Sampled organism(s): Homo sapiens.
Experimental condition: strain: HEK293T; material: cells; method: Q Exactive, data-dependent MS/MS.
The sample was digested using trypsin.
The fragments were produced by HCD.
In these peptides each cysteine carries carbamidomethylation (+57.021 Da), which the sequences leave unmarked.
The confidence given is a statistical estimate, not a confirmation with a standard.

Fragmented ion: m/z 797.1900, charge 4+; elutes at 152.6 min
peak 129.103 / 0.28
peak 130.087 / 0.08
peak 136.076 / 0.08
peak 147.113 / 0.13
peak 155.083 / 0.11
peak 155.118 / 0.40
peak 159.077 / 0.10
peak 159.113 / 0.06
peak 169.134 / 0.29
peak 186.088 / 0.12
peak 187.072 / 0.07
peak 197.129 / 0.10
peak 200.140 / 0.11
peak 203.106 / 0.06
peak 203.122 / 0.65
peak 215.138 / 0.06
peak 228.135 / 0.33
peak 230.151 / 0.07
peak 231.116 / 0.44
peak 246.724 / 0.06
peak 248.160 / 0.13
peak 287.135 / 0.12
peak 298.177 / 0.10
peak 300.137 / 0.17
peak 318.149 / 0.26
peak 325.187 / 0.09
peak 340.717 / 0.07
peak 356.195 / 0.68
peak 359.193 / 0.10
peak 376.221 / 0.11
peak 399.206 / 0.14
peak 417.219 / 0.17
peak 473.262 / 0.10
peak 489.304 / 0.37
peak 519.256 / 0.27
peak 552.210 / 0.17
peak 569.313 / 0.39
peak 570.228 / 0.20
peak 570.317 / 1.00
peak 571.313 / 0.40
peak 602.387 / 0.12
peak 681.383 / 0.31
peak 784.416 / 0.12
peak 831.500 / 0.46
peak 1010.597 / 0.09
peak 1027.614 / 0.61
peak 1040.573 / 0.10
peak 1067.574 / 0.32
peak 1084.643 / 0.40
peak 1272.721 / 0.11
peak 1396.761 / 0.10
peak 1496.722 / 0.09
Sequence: VMSVVQTKPVQTSAVTGQASTGPVTQIIQTK at M+1, probability 0.90
Neutral mass: 3184.731 Da (M+1 peak); Residues whose order the peaks leave open: V1-M2, V5-A19, S20-T21, P23-V24, T25-Q26
Interpreted peaks: 129.103 -> y1-H2O, 130.087 -> y1-NH3, 147.113 -> y1, 155.083 -> int GP, 159.077 -> int SA, 169.134 -> int PV-CO, 186.088 -> int GQ, 197.129 -> int PV, 200.140 -> int VQ-CO, 203.122 -> a2, 228.135 -> int VQ, 230.151 -> y2-H2O, 231.116 -> b2, 248.160 -> y2, 287.135 -> int TGQ, 298.177 -> int PVT, 300.137 -> b3-H2O, 318.149 -> b3, 325.187 -> int PVQ, 359.193 -> y3-NH3, 376.221 -> y3, 399.206 -> b4-H2O, 417.219 -> b4, 489.304 -> y4, 602.387 -> y5, 831.500 -> y7, 1010.597 -> y9-NH3, 1027.614 -> y9, 1084.643 -> y10, 1272.721 -> y12, 1396.761 -> b28-NH3++